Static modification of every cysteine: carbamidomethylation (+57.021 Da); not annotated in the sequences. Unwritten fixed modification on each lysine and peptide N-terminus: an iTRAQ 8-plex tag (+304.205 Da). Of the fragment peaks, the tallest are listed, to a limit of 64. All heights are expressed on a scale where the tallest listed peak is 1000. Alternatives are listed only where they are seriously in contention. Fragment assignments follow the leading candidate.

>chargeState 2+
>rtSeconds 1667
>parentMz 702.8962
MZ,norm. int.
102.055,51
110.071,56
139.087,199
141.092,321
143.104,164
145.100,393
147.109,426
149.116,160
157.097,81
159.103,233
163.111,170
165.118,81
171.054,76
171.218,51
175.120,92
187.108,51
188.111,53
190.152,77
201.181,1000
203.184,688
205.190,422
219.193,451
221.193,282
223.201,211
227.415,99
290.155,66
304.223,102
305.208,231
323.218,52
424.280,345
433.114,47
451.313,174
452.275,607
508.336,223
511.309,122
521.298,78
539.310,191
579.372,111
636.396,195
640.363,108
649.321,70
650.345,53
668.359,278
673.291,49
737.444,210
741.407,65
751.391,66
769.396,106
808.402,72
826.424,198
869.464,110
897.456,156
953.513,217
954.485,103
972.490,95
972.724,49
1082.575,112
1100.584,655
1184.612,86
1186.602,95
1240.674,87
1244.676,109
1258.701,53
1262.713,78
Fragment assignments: [(451.31, "y1+ +K"), (508.34, "y2+ +G"), (579.37, "y3+ +A"), (636.40, "y4+ +G"), (737.44, "y5+ +T"), (953.51, "y7+ +SE"), (452.28, "b1+ +F"), (539.31, "b2+ +S"), (668.36, "b3+ +E"), (769.40, "b4+ +T"), (826.42, "b5+ +G"), (897.46, "b6+ +A"), (954.49, "b7+ +G"), (521.30, "b2-H2O+"), (650.35, "b3-H2O+"), (751.39, "b4-H2O+"), (808.40, "b5-H2O+"), (424.28, "a1+"), (511.31, "a2+"), (640.36, "a3+"), (741.41, "a4+"), (869.46, "a6+"), (102.06, "imm(E)"), (305.21, "intact tag")]
Leading candidate: FSETGAGK
Conf.: 99%
Elemental formula: C48[13C]14H101N15[15N]2O19 | Calculated mass: 1403.7870 Da | Mass error: -6.5 ppm | Cleavages seen: 7 of 7 | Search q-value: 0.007 | Observed mass: 1403.778 Da | Order taken from the database: none

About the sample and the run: Sample origin: Capra hircus. Recorded for this sample: strain: Anhui white goat; material: ovary; itraq mix: prepubertal and pubertal ovaries. Proteolytic enzyme: trypsin. MS/MS acquired on Q Exactive HF.